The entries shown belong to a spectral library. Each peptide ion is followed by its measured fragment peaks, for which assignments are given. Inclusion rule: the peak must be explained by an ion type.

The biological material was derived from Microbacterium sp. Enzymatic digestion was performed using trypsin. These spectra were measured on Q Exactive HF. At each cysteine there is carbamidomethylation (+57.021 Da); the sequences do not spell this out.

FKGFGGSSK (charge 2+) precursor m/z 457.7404
84.081 : 29 [imm K-NH3]
120.081 : 16 [imm F]
129.102 : 100 [y1-H2O]
130.086 : 7 [y1-NH3]
147.113 : 8 [y1]
234.144 : 3 [y2]
276.169 : 3 [b2]
375.694 : 2 [y8-NH3++]
384.206 : 8 [y8++]
435.222 : 7 [y5]
582.287 : 3 [y6]
621.302 : 3 [y7-H2O]
639.309 : 48 [y7]
Reliability: 99%